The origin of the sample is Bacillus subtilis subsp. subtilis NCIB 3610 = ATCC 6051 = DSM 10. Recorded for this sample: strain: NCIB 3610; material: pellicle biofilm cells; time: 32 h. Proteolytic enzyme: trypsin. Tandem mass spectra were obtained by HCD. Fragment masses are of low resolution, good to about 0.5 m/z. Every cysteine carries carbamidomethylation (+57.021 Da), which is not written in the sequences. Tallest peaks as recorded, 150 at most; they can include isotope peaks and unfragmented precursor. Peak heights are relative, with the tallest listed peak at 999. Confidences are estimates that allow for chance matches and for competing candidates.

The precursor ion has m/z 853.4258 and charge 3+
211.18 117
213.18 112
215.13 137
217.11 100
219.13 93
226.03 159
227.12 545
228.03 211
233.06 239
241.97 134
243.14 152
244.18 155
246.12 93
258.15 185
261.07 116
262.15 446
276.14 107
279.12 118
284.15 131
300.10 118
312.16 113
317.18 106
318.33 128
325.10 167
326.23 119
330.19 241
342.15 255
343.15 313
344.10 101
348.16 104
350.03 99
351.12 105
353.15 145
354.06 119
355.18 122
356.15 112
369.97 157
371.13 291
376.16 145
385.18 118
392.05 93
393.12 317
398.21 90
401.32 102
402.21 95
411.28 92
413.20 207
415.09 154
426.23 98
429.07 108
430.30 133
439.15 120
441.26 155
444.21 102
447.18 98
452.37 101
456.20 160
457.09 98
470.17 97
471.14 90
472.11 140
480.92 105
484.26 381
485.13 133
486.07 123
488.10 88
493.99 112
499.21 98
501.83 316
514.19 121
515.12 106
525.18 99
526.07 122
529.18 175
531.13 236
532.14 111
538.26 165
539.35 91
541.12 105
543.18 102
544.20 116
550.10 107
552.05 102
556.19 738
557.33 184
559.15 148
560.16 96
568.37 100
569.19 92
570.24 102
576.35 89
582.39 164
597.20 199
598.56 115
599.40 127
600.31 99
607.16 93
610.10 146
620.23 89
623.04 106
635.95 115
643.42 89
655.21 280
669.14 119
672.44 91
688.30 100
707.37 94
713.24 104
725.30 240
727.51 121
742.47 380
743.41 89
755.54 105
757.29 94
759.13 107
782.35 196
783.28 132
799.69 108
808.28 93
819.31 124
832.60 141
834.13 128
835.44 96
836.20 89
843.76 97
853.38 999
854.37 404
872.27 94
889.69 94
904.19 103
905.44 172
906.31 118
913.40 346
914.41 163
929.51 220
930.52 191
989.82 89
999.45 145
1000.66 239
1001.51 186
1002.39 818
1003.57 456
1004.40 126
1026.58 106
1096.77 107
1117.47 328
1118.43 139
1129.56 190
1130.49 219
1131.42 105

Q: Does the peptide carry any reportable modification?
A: No modifications to list.

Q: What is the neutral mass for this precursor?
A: 2557.256 Da, from (m/z − 1.00728) × 3.

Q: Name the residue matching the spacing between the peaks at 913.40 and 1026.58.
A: A difference of 113.18 is observed; it matches leucine or isoleucine (L/I), residue mass 113.08.

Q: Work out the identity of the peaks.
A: 227.12 is b2; 262.15 is y2; 393.12 is y3; 413.20 is b4; 484.26 is b5; 485.13 is b5 iso1; 501.83 is y8^2; 556.19 is y4; 655.21 is y5; 707.37 is b7-H2O; 725.30 is b7 or y6-NH3; 742.47 is y6; 743.41 is y6 iso1; 782.35 is b8; 905.44 is y7; 906.31 is y7 iso1; 913.40 is b9; 914.41 is b9 iso1; 1002.39 is y8; 1003.57 is y8 iso1; 1026.58 is b10; 1117.47 is y9; 1118.43 is y9 iso1

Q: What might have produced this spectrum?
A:
* LLEGAIQGMLSTLNDPYSVYMDK [99%]

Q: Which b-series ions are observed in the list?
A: b2, b4, b5, b8, b9 and b10.

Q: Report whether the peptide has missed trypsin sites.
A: The peptide contains none.

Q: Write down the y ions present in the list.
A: y2, y3, y4, y5, y6, y7, y8 and y9.